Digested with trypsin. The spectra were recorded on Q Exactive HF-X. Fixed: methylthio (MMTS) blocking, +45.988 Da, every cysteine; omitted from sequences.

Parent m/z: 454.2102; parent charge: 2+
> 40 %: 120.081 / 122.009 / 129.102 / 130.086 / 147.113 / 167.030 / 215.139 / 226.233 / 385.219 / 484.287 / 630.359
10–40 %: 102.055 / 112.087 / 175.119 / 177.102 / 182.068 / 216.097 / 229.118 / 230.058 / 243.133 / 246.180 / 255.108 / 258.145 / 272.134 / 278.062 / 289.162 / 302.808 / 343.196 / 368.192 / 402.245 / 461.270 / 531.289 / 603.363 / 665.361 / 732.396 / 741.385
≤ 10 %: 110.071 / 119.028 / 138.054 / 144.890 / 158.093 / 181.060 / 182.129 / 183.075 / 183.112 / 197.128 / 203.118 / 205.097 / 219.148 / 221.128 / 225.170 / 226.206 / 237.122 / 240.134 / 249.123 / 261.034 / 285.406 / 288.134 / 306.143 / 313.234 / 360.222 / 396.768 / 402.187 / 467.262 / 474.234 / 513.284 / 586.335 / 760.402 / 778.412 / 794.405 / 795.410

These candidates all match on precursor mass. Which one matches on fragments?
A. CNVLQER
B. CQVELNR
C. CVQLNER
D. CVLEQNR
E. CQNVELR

Answer: B
Looking at matched b and y ions, we get 1 for A, 6 for B, 2 for C, 2 for D and 3 for E.

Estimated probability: 98%
Annotation: 175.119 -> y1, 289.162 -> y2, 402.245 -> y3, 531.289 -> y4, 630.359 -> y5, 278.062 -> b2, 158.093 -> y1-NH3, 272.134 -> y2-NH3, 385.219 -> y3-NH3, 513.284 -> y4-H2O, 741.385 -> y6-NH3, 261.034 -> b2-NH3, 122.009 -> a1, 102.055 -> imm. E, 112.087 -> imm. R-NH3